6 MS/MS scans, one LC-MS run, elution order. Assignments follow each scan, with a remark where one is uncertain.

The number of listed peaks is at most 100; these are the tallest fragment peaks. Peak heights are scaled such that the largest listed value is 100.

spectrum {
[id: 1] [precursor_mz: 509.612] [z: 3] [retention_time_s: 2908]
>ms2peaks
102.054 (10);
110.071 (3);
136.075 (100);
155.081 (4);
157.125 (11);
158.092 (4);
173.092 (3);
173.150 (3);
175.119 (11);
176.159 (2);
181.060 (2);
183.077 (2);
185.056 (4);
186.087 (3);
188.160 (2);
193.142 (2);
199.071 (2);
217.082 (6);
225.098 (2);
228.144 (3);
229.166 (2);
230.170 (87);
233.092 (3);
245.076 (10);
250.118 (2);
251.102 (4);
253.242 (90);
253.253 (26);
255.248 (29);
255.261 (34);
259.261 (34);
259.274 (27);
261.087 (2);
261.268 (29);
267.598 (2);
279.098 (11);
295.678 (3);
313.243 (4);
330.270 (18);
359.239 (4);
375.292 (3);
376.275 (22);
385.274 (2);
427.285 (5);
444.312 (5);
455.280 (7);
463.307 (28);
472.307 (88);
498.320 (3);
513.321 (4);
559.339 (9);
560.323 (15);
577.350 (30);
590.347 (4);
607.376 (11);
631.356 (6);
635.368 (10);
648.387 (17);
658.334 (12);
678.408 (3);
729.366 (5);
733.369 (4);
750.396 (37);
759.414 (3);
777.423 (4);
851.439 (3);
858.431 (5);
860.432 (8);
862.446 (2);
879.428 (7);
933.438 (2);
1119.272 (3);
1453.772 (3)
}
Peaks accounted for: y1 +K[TMT6plex] = 376.275 | y2 +S = 463.307 | y3 +N = 577.350 | y4 +A = 648.387 | y5 +E = 777.423 | b2 +[TMT6plex]-KN = 472.307 | b3 +Y = 635.368 | b4 +D = 750.396 | y3-H2O = 559.339 | y3-NH3 = 560.323 | y4-NH3 = 631.356 | y5-H2O = 759.414 | b2-NH3 = 455.280 | b2-NH3 2+ = 228.144 | b4-NH3 = 733.369 | a1 = 330.270 | a2 = 444.312 | a3 = 607.376 | internal-AN-CO = 158.092 | internal-AN = 186.087 | internal-DE-CO = 217.082 | internal-DE = 245.076 | internal-YD-CO = 251.102 | internal-YD = 279.098 | immonium E = 102.054 | immonium Y = 136.075 | tag ion = 230.170
First choice: [TMT6plex]-KNYDEANSK[TMT6plex]
Confidence: possible
Other candidates: K[TMT6plex]NYDEANSK[TMT6plex] (possible)
The site of the modification is ambiguous.
Neutral mass: 1525.814 Da

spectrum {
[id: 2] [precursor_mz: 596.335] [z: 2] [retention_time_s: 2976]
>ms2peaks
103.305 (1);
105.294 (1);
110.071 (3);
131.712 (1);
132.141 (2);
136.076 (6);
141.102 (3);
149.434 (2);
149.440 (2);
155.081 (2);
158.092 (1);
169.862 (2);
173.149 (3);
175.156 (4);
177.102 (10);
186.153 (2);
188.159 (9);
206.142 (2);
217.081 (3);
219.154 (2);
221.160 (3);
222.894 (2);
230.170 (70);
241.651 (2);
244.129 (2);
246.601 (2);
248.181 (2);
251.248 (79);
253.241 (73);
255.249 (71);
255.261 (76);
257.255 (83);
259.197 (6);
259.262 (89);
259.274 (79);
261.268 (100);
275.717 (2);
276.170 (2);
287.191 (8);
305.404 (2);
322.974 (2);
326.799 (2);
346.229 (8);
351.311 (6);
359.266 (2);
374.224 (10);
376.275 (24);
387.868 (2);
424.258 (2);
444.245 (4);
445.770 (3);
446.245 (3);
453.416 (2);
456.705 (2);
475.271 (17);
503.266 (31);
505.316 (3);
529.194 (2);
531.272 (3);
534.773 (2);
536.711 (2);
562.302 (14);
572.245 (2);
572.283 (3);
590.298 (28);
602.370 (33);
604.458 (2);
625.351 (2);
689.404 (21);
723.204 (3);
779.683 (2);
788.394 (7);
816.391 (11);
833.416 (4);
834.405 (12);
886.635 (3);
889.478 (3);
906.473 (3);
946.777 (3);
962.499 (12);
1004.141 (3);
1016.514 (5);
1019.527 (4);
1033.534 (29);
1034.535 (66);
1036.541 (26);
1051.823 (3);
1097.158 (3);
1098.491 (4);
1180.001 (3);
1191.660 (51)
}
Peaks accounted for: y1 +K[TMT6plex] = 376.275 | y2 +E = 505.316 | y3 +P = 602.370 | y4 +S = 689.404 | b2 +[TMT6plex]-TN[Deamidated] = 446.245 | b3 +G = 503.266 | b4 +S = 590.298 | b6 +PE = 816.391 | b4-H2O = 572.283 | a3 = 475.271 | a4 = 562.302 | a6 = 788.394 | precursor = 1191.660 | tag ion = 230.170
First choice: [TMT6plex]-TN[Deamidated]GSPEK[TMT6plex]
Confidence: possible
Neutral mass: 1190.655 Da

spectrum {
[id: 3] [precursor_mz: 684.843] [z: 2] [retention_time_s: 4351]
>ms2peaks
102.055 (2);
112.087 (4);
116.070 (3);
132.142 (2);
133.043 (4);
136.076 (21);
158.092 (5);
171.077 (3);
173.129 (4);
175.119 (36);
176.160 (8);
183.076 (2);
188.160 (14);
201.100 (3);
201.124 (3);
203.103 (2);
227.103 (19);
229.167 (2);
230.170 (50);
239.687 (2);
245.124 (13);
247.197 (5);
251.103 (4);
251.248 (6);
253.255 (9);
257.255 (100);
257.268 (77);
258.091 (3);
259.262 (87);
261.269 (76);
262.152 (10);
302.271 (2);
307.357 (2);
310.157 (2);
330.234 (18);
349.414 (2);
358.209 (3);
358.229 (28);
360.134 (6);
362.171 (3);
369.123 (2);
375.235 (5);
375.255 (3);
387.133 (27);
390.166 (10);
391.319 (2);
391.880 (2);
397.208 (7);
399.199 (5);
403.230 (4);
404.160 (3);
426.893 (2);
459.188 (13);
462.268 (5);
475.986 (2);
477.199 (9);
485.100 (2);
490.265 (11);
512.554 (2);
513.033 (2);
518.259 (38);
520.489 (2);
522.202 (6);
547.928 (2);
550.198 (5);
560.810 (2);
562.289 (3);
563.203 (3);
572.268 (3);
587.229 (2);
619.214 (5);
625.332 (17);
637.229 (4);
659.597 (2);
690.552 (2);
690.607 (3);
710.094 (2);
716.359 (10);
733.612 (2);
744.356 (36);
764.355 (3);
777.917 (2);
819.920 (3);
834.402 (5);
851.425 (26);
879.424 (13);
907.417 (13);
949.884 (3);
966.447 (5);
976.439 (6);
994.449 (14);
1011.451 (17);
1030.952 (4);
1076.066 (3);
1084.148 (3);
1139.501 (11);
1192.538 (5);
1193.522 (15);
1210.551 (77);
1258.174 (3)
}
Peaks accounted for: y1 +R = 175.119 | y2 +S = 262.152 | y3 +L = 375.235 | y4 +S = 462.268 | y5 +Y = 625.332 | y7 +PE = 851.425 | y8 +C[Carbamidomethyl] = 1011.451 | b1 +[TMT6plex]-Q = 358.229 | b2 +C[Carbamidomethyl] = 518.259 | b4 +PE = 744.356 | b5 +Y = 907.417 | b6 +S = 994.449 | y1-NH3 = 158.092 | y2-NH3 = 245.124 | y3-NH3 = 358.209 | y7-NH3 = 834.402 | b6-H2O = 976.439 | a1 = 330.234 | a2 = 490.265 | a4 = 716.359 | a5 = 879.424 | internal-C[Carbamidomethyl]PE-H2O = 369.123 | internal-C[Carbamidomethyl]PE = 387.133 | internal-PEY = 390.166 | internal-PEYS = 477.199 | internal-C[Carbamidomethyl]PEY = 550.198 | immonium E = 102.055 | immonium R-NH3 = 112.087 | immonium C(cam) = 133.043 | immonium Y = 136.076 | tag ion = 230.170
First choice: [TMT6plex]-QC[Carbamidomethyl]PEYSLSR
Confidence: likely
Neutral mass: 1367.671 Da

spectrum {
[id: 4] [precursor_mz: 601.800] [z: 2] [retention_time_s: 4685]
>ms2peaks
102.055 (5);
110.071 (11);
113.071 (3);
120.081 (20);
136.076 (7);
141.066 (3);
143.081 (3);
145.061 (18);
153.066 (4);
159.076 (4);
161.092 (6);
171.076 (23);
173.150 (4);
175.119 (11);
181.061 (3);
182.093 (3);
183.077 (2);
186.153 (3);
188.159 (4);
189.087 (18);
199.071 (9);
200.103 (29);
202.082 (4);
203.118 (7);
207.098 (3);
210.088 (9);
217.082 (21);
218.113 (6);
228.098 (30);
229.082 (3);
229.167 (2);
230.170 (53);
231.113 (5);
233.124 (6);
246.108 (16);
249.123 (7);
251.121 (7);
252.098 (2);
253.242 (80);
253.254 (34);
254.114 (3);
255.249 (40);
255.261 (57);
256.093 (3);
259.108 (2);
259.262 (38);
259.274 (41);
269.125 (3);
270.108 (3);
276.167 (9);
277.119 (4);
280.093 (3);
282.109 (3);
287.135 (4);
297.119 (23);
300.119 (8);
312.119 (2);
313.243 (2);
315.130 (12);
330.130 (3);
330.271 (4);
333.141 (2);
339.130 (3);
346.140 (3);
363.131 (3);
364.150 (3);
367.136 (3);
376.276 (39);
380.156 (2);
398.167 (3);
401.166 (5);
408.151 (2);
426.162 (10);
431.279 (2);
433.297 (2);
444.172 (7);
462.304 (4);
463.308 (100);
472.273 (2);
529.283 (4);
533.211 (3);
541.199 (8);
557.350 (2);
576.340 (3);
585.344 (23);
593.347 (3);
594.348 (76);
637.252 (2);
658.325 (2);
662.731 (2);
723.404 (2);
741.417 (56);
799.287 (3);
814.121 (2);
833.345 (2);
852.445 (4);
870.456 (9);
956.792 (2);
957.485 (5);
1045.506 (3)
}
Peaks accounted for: y1 +K[TMT6plex] = 376.276 | y2 +S = 463.308 | y3 +M = 594.348 | y4 +F = 741.417 | y5 +E = 870.456 | y6 +S = 957.485 | b2 +SG = 145.061 | b3 +T = 246.108 | b4 +S = 333.141 | y3-H2O = 576.340 | y4-H2O = 723.404 | y5-H2O = 852.445 | b3-H2O = 228.098 | b4-H2O = 315.130 | b5-H2O = 444.172 | a3 = 218.113 | internal-SEF-H2O = 346.140 | internal-SEF = 364.150 | immonium E = 102.055 | immonium F = 120.081 | tag ion = 230.170
First choice: SGTSEFMSK[TMT6plex]
Confidence: confident
Modifications: a TMT 6/10/11-plex tag on K9 | Monoisotopic mass: 1201.5852 Da | Neutral mass: 1201.585 Da

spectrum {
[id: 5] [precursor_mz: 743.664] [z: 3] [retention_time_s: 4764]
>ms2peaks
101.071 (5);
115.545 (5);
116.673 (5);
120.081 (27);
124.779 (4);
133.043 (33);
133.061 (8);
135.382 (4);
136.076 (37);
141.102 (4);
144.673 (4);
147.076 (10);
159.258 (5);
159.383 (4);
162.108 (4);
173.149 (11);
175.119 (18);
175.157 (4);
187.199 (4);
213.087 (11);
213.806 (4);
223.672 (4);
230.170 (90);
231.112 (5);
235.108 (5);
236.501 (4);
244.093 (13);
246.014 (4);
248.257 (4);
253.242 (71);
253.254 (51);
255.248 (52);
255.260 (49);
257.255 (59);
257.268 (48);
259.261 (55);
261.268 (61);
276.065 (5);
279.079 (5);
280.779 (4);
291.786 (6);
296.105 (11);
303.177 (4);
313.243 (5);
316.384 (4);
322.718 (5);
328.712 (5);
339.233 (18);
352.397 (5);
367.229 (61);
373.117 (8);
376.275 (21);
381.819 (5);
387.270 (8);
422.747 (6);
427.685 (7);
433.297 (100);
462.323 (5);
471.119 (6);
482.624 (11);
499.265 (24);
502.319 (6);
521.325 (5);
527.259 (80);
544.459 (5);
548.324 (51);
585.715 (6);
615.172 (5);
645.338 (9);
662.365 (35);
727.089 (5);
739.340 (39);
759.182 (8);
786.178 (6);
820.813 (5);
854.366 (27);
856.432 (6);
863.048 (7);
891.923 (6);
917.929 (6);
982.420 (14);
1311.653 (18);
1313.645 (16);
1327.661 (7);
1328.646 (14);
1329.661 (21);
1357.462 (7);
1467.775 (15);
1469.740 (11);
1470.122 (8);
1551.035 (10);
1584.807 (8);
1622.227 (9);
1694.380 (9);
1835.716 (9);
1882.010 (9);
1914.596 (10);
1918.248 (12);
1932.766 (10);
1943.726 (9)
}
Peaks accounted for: y1 +K[TMT6plex] = 376.275 | y2 +G = 433.297 | y3 +N[Deamidated] = 548.324 | y4 +N = 662.365 | b1 +[TMT6plex]-H = 367.229 | b2 +C[Carbamidomethyl] = 527.259 | b4 +PD = 739.340 | b5 +N[Deamidated] = 854.366 | b5 2+ = 427.685 | b6 +Q = 982.420 | y4-NH3 = 645.338 | a1 = 339.233 | a2 = 499.265 | internal-C[Carbamidomethyl]PD = 373.117 | immonium Q = 101.071 | immonium F = 120.081 | immonium C(cam) = 133.043 | immonium Y = 136.076 | tag ion = 230.170
First choice: [TMT6plex]-HC[Carbamidomethyl]PDN[Deamidated]QFDC[Carbamidomethyl]YNN[Deamidated]GK[TMT6plex]
Confidence: confident
Modifications: a TMT 6/10/11-plex tag on the N-terminus, carbamidomethylation on C2, deamidation on N5, carbamidomethylation on C9, deamidation on N12 and a TMT 6/10/11-plex tag on K14 | Monoisotopic mass: 2227.9668 Da | Neutral mass: 2227.970 Da

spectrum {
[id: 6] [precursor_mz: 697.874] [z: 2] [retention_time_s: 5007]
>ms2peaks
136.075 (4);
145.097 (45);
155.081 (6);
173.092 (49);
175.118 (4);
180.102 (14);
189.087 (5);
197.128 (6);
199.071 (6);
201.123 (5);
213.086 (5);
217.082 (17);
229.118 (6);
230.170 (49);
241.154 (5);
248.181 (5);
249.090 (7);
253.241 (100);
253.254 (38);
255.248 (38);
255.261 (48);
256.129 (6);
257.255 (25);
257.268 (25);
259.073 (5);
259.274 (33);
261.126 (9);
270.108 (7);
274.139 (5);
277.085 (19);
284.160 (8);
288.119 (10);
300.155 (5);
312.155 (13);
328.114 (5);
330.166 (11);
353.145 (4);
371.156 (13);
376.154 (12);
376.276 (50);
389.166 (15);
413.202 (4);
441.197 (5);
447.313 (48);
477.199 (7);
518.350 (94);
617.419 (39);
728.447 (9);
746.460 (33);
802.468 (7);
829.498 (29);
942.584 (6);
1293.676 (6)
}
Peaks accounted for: y1 +K[TMT6plex] = 376.276 | y2 +A = 447.313 | y3 +A = 518.350 | y4 +V = 617.419 | y5 +E = 746.460 | b2 +TA = 173.092 | b3 +T = 274.139 | b4 +D = 389.166 | y5-H2O = 728.447 | y6-CH4SO = 829.498 | y7-CH4SO = 942.584 | b2-H2O = 155.081 | b3-H2O = 256.129 | b4-H2O = 371.156 | a2 = 145.097 | internal-TD-CO = 189.087 | internal-TD-H2O = 199.071 | internal-DL-CO = 201.123 | internal-TD = 217.082 | internal-DL = 229.118 | internal-M[Oxidation]E-CO = 249.090 | internal-M[Oxidation]E-H2O = 259.073 | internal-LM[Oxidation] = 261.126 | internal-ATD-H2O = 270.108 | internal-M[Oxidation]E = 277.085 | internal-ATD = 288.119 | internal-EVA = 300.155 | internal-TDL-H2O = 312.155 | internal-TDL = 330.166 | internal-DLM[Oxidation] = 376.154 | internal-TDLM[Oxidation] = 477.199 | tag ion = 230.170
First choice: TATDLM[Oxidation]EVAAK[TMT6plex]
Confidence: confident
Modifications: oxidation on M6 and a TMT 6/10/11-plex tag on K11 | Monoisotopic mass: 1393.7326 Da | Neutral mass: 1393.733 Da

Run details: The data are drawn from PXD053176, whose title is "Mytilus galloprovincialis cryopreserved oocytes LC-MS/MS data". The biological source of the sample is Mytilus galloprovincialis. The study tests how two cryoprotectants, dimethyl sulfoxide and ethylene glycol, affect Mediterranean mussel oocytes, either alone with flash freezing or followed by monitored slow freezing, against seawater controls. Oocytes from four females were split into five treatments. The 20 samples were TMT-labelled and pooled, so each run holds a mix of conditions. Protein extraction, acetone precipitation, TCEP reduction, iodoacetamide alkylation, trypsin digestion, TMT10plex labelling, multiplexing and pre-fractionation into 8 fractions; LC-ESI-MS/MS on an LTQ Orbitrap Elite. Experimental condition: material: oocytes; multiplexed conditions: seawater control, DMSO 1.5 M, ethylene glycol 1.5 M, each cryoprotectant with flash freezing or monitored slow freezing; fraction: 2. The digesting enzyme was trypsin. Run on LTQ Orbitrap Elite.